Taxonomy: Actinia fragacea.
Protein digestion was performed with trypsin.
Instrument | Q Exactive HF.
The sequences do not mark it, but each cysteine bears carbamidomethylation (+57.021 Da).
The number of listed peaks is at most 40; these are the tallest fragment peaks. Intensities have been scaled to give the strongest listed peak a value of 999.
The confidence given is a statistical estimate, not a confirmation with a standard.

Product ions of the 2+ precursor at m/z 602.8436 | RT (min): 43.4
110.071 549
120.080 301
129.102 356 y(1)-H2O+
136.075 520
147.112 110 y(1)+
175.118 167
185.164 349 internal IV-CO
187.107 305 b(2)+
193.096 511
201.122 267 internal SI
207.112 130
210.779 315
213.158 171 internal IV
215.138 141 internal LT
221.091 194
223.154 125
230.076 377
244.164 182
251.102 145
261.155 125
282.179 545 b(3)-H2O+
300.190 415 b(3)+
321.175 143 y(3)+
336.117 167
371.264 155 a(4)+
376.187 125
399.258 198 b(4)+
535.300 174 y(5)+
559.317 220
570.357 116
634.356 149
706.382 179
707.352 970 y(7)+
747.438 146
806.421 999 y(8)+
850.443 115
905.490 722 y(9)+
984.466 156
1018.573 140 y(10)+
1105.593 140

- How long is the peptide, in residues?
  12 residues long.

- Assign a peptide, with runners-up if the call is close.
  VSIVVGDLTSSK - high, 99%

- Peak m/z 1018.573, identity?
  m/z 1018.573 is identified as y(10)+, representing the last 10 residues (IVVGDLTSSK), charge 1+.

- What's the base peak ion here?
  Peak at m/z 806.421, assigned y(8)+: the last 8 residues (VGDLTSSK), charge 1+.